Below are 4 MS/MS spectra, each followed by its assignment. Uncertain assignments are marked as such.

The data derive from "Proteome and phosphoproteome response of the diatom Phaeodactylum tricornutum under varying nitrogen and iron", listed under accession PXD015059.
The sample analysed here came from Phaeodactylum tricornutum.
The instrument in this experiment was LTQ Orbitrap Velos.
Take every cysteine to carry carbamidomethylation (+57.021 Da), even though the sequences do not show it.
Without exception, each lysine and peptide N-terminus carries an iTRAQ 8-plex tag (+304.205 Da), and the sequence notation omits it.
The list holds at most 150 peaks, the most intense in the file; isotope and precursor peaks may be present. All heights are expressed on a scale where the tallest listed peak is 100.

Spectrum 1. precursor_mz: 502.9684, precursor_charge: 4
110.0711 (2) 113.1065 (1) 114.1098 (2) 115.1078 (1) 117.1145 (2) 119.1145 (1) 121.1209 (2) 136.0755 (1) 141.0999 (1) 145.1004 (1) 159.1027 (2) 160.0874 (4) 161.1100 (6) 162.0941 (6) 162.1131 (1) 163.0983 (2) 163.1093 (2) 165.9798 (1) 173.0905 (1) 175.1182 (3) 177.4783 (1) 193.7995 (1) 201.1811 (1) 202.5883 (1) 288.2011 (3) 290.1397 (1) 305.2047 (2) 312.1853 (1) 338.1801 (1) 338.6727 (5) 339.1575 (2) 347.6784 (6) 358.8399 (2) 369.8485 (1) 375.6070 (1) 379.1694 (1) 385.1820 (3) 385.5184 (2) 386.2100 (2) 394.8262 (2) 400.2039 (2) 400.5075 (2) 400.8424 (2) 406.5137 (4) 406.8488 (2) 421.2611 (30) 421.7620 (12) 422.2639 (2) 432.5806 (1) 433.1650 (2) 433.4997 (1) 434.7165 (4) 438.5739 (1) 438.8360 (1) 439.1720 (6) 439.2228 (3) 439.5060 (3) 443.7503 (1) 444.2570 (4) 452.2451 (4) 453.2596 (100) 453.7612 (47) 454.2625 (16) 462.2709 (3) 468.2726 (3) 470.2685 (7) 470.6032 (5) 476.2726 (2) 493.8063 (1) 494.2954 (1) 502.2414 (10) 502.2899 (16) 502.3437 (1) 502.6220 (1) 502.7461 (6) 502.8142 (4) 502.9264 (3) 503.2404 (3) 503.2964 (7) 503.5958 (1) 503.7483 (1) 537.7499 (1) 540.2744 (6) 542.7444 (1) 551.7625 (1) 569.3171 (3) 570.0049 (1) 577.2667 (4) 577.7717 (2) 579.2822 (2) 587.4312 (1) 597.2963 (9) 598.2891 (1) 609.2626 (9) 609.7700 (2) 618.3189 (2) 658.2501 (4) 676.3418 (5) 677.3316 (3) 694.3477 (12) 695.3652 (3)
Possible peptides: not identified
Neutral mass: 2007.844 Da

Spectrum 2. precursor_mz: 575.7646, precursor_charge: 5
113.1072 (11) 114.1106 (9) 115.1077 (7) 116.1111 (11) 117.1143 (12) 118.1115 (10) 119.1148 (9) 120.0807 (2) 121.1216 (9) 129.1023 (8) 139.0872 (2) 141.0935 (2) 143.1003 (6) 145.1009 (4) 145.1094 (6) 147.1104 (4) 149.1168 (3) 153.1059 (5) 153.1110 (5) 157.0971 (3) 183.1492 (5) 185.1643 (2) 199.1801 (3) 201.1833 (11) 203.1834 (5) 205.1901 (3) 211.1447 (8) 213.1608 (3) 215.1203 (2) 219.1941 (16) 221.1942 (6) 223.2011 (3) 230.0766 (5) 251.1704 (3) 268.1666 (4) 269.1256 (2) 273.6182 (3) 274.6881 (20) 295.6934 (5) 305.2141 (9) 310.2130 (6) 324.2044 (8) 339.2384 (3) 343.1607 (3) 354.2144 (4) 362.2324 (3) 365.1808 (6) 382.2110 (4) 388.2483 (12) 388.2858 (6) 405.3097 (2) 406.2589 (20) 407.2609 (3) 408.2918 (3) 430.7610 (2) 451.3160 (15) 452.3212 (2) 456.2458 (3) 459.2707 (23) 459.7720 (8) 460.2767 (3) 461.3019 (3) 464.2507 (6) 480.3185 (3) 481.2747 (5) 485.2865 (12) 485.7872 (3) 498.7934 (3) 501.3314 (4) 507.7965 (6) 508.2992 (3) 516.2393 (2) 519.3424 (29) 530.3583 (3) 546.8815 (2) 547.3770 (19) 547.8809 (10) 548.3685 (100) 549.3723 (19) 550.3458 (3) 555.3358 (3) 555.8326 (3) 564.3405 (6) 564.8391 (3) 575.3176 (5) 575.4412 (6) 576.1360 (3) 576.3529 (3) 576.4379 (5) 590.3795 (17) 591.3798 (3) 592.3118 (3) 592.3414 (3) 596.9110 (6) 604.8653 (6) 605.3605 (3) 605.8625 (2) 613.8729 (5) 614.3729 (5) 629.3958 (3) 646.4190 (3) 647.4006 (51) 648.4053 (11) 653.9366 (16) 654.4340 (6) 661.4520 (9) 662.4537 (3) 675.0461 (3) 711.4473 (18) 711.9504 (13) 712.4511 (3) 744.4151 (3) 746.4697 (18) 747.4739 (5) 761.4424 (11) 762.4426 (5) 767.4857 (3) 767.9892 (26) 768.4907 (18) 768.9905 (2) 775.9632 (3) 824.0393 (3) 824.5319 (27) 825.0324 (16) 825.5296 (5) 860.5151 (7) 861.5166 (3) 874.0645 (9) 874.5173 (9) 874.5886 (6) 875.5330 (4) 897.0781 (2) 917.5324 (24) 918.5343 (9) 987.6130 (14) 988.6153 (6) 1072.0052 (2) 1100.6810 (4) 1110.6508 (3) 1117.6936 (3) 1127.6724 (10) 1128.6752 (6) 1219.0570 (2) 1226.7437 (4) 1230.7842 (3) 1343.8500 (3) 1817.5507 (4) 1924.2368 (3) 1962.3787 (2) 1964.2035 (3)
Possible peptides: {"TIAGVNGPLVILDNVKLPK via the M+1 peak": "99%"}
Monoisotopic mass: 2872.7882 Da | Share of listed intensity explained: 66% | Neutral mass: 2873.787 Da (M+1 peak)
Marked peaks: 548.3685 [y2], 647.4006 [b4], 519.3424 [b2], 824.5319 [y9 2+], 767.9892 [y8 2+], 917.5324 [b7], 274.6881 [y2 2+], 406.2589 [b1], 549.3723 [y2 13C], 547.3770 [y4 2+], 711.4473 [y7 2+], 768.4907 [y8 2+ 13C], 746.4697 [b5], 590.3795 [b3], 825.0324 [y9 2+ 13C], 653.9366 [y6 2+], 451.3160 [y1], 711.9504 [y7 2+ 13C], 117.1143 [reporter ion], 648.4053 [b4 13C], 116.1111 [reporter ion], 761.4424 [internal DNVK], 113.1072 [reporter ion], 118.1115 [reporter ion], 547.8809 [y4 2+ 13C], 1127.6724 [b9], 114.1106 [reporter ion], 121.1216 [reporter ion], 305.2141 [intact tag], 874.0645 [y10 2+], 661.4520 [y3], 918.5343 [b7 13C], 119.1148 [reporter ion], 211.1447 [internal PL], 129.1023 [internal GV-CO], 860.5151 [b6], 115.1077 [reporter ion], 596.9110 [y5 2+], 310.2130 [internal PLV], 1128.6752 [b9 13C], 654.4340 [y6 2+ 13C], 762.4426 [internal DNVK 13C], 183.1492 [internal PL-CO], 825.5296 [y9 2+ 13C2], 747.4739 [b5 13C], 230.0766 [internal DN], 1226.7437 [b10], 268.1666 [internal GPL], 501.3314 [b2-H2O], 382.2110 [internal NGPL], 157.0971 [internal GV], 407.2609 [b1 13C], 1110.6508 [b9-NH3], 662.4537 [y3 13C], 712.4511 [y7 2+ 13C2], 591.3798 [b3 13C], 343.1607 [internal LDN], 213.1608 [internal LV], 530.3583 [y2-H2O], 861.5166 [b6 13C], 456.2458 [internal ILDN], 646.4190 [internal NVK], 629.3958 [b4-H2O], 185.1643 [internal LV-CO], 768.9905 [y8 2+ 13C2], 269.1256 [internal NGP], 452.3212 [y1 13C]

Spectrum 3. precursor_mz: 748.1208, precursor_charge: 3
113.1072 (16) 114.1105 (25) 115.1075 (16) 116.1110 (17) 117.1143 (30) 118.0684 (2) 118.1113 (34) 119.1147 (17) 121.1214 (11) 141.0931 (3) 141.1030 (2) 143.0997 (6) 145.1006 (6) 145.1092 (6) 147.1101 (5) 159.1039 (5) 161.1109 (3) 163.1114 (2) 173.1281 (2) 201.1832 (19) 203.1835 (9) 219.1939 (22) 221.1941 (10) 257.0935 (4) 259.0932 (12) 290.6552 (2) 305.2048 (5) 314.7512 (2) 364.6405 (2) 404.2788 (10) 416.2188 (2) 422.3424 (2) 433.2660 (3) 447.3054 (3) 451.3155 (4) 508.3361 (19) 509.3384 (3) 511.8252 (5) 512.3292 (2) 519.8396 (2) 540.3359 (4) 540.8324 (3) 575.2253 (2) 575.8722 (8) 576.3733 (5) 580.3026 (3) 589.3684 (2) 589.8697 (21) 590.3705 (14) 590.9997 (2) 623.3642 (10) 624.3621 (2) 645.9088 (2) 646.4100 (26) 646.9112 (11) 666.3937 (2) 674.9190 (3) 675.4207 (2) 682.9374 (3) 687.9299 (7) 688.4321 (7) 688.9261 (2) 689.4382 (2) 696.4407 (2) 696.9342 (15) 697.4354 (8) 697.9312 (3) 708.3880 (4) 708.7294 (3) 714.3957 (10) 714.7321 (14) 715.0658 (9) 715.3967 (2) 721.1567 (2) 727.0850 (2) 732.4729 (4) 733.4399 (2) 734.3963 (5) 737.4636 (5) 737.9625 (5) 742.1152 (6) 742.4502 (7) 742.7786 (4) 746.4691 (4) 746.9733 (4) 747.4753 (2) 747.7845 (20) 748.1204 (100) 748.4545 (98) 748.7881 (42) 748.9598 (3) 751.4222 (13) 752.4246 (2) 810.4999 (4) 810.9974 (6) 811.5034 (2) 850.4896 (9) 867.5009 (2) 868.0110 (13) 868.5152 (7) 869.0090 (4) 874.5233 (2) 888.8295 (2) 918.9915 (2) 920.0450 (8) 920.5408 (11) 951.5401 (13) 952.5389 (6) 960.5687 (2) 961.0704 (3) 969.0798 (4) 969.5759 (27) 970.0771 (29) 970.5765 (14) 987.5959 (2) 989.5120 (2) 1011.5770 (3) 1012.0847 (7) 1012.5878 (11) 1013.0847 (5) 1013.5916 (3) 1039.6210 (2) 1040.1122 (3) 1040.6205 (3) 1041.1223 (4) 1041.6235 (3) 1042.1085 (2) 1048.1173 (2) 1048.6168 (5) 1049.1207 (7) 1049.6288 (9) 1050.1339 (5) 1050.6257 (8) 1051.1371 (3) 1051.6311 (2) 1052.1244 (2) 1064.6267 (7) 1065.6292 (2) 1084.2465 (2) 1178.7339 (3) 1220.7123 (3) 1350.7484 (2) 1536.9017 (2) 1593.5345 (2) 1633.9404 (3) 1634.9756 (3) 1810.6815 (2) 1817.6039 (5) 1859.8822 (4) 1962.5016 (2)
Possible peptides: {"VGKEGVITVQDGK": "99%"}
Monoisotopic mass: 2241.3461 Da | Share of listed intensity explained: 62% | Neutral mass: 2241.341 Da
Marked peaks: 748.1204 [precursor 3+], 748.4545 [precursor 3+ 13C], 748.7881 [precursor 3+ 13C2], 118.1113 [reporter ion], 117.1143 [reporter ion], 646.4100 [b7 2+], 114.1105 [reporter ion], 589.8697 [b6 2+], 508.3361 [y2], 116.1110 [reporter ion], 119.1147 [reporter ion], 113.1072 [reporter ion], 115.1075 [reporter ion], 696.9342 [b8 2+], 590.3705 [b6 2+ 13C], 868.0110 [b11 2+], 951.5401 [y6], 751.4222 [y4], 646.9112 [b7 2+ 13C], 121.1214 [reporter ion], 920.5408 [y12 2+ 13C], 404.2788 [b1], 623.3642 [y3], 850.4896 [y5], 697.4354 [b8 2+ 13C], 920.0450 [y12 2+], 687.9299 [b8-H2O 2+], 688.4321 [b8-H2O 2+ 13C], 868.5152 [b11 2+ 13C], 742.4502 [precursor-H2O 3+ 13C], 1064.6267 [y7], 742.1152 [precursor-H2O 3+], 810.9974 [b10 2+ 13C], 952.5389 [y6 13C], 737.4636 [b9-H2O 2+], 511.8252 [b4 2+], 734.3963 [y4-NH3], 737.9625 [b9-H2O 2+ 13C], 869.0090 [b11 2+ 13C2], 746.4691 [b9 2+], 810.4999 [b10 2+], 451.3155 [y1], 742.7786 [precursor-H2O 3+ 13C2], 540.3359 [b5 2+], 746.9733 [b9 2+ 13C], 697.9312 [b8 2+ 13C2], 447.3054 [b3 2+], 1178.7339 [b6], 509.3384 [y2 13C], 540.8324 [b5 2+ 13C], 1220.7123 [y9], 811.5034 [b10 2+ 13C2], 1065.6292 [y7 13C], 688.9261 [b8-H2O 2+ 13C2], 512.3292 [b4 2+ 13C], 624.3621 [y3 13C], 747.4753 [b9 2+ 13C2], 752.4246 [y4 13C], 689.4382 [b8-H2O 2+ 13C3]

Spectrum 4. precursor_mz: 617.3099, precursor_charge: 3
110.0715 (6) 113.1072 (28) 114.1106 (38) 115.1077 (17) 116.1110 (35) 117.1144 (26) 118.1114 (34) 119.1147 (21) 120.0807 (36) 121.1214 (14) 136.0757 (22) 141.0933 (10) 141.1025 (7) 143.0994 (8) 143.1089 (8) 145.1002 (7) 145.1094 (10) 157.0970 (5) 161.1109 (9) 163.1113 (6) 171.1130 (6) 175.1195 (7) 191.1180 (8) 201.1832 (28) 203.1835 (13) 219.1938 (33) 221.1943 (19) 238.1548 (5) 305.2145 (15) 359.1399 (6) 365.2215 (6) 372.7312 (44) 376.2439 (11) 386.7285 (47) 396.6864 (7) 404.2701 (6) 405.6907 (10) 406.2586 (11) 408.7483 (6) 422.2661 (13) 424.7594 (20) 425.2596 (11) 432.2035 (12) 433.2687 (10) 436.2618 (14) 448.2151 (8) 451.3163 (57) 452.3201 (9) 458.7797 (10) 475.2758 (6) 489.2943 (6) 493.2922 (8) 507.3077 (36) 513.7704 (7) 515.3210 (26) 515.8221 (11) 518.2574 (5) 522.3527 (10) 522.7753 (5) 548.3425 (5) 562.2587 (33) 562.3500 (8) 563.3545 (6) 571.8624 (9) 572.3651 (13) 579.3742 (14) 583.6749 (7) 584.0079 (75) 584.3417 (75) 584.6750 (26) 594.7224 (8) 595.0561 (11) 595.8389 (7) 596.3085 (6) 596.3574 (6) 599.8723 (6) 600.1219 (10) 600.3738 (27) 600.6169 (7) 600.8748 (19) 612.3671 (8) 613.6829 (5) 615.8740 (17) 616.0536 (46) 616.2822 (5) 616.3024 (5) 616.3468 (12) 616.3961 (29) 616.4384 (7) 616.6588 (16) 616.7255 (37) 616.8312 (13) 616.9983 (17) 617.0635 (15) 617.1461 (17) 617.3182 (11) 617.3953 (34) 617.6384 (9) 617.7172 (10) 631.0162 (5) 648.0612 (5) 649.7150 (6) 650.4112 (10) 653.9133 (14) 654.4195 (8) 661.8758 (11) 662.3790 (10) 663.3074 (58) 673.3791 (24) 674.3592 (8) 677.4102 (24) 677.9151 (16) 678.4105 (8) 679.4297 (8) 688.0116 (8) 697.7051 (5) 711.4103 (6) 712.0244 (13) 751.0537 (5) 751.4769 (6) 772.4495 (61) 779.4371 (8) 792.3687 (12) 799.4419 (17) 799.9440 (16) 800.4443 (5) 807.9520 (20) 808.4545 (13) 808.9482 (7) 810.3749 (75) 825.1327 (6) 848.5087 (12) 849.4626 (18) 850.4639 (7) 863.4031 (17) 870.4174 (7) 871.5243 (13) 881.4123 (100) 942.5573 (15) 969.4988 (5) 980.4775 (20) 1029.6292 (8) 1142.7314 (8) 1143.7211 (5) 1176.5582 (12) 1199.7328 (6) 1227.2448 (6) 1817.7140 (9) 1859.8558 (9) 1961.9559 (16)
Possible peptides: {"TTPS(+79.97)VVAFTNSGER": "95%"}
Monoisotopic mass: 1848.8926 Da | Share of listed intensity explained: 32% | Neutral mass: 1848.908 Da
Marked peaks: 881.4123 [y8], 810.3749 [y7], 772.4495 [b5-H3PO4], 663.3074 [y6], 114.1106 [reporter ion], 507.3077 [b2], 116.1110 [reporter ion], 118.1114 [reporter ion], 562.2587 [y5], 113.1072 [reporter ion], 117.1144 [reporter ion], 673.3791 [b4-H3PO4], 119.1147 [reporter ion], 980.4775 [y9], 115.1077 [reporter ion], 863.4031 [y8-H2O], 942.5573 [b7-H3PO4], 305.2145 [intact tag], 121.1214 [reporter ion], 871.5243 [b6-H3PO4], 432.2035 [y8-H2O 2+], 792.3687 [y7-H2O], 406.2586 [b1], 405.6907 [y7 2+], 448.2151 [y4], 396.6864 [y7-H2O 2+], 175.1195 [y1], 489.2943 [b2-H2O], 969.4988 [b6]